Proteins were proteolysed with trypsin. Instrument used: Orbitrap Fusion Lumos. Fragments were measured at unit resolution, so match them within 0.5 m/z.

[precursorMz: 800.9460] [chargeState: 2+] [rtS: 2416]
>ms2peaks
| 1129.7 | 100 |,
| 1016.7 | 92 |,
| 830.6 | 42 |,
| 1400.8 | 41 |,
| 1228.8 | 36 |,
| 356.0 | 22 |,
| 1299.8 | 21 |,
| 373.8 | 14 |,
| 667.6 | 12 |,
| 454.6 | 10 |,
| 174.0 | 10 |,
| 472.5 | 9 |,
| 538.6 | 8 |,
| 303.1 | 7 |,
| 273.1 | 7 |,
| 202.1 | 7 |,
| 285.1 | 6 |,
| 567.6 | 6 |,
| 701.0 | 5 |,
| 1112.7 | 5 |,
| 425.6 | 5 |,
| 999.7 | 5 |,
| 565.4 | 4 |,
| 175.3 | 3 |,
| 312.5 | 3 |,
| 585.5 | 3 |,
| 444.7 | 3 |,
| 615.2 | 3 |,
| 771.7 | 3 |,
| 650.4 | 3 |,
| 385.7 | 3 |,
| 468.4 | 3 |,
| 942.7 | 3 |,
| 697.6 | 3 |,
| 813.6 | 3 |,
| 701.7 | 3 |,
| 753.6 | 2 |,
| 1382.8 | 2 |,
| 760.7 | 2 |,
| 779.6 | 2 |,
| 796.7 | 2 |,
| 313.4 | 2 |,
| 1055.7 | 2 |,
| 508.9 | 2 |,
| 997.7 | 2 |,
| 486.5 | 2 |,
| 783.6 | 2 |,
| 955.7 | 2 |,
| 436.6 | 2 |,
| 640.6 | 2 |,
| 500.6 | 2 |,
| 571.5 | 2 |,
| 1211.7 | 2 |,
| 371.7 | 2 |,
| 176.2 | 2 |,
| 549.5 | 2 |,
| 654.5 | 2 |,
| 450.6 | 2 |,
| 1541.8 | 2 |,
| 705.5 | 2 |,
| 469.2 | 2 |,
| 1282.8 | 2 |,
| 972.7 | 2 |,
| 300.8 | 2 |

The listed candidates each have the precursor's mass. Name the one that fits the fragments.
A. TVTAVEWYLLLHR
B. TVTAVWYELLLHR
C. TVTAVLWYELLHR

C (TVTAVLWYELLHR).

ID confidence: 0.99
Ion assignments: 175.3: y1; 312.5: y2; 425.6: y3; 454.6: b5-H2O; 472.5: b5; 508.9: y7++; 538.6: y4; 565.4: y8++; 567.6: b6-H2O; 585.5: b6; 615.2: y9++; 667.6: y5; 701.0: y11++; 753.6: b7-H2O; 771.7: b7; 813.6: y6-NH3; 830.6: y6; 999.7: y7-NH3; 1016.7: y7; 1112.7: y8-NH3; 1129.7: y8; 1228.8: y9; 1299.8: y10; 1382.8: y11-H2O; 1400.8: y11